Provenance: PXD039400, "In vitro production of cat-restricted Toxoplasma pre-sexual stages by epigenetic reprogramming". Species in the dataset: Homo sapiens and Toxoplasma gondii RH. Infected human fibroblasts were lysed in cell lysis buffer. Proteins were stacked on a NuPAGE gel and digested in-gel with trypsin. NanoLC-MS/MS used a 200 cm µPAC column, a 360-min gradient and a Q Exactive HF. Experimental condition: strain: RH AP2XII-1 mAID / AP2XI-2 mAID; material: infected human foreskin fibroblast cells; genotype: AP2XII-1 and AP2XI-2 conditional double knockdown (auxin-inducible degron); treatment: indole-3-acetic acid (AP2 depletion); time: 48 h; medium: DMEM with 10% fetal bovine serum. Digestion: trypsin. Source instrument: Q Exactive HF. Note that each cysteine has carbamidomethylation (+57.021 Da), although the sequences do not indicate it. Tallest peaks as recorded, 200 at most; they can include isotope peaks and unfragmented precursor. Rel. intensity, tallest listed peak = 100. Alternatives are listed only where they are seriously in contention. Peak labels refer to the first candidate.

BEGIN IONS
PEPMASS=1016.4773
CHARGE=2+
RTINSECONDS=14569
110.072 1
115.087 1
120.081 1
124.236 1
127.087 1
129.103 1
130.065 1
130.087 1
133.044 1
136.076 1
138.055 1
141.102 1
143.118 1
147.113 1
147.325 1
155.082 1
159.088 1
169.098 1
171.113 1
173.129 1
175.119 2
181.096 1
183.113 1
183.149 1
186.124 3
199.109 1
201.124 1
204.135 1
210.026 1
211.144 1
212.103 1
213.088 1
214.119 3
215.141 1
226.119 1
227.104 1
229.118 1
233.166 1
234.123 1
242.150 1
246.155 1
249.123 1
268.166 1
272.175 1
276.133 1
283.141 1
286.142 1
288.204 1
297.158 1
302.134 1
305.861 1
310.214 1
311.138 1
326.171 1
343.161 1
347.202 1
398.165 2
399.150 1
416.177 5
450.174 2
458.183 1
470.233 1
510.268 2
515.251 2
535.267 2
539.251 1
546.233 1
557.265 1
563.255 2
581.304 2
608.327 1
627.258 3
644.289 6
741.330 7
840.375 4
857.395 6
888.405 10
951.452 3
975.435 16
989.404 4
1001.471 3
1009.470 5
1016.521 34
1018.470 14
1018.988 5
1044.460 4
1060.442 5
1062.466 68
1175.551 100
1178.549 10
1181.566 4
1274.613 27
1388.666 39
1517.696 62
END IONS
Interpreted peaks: y1 175.119; y2 246.155; y3 347.202; y4 510.268; y5 581.304; y6 741.330; y7 888.405; y8 975.435; y9 1062.466; y10 1175.551; y11 1274.613; y12 1388.666; y13 1517.696; b2 214.119; b4 416.177; b5 515.251; b6 644.289; b8 857.395; y9-H2O 1044.460; b3-H2O 283.141; b4-H2O 398.165; b4-NH3 399.150; b6-NH3 627.258; b8-NH3 840.375; a2 186.124; int(IS-CO) 173.129; int(IS-H2O) 183.113; int(IS) 201.124; int(VE) 229.118; int(VSD) 302.134; int(VEN) 343.161; imm(F) 120.081; imm(C(cam)) 133.044; imm(Y) 136.076
Top hit: NVSDVENVISSFCAYTAR
Posterior probability: 0.99
Elemental formula: C86H134N24O31S
Intensity explained: 76%
Backbone bonds with an ion: 15 of 17
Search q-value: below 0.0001
Source protein: WD domain, G-beta repeat-containing protein (TGRH88_040310, A0A7J6K0P7)
Location: 1251-1268
Order taken from the database: N1-V2, S3-D4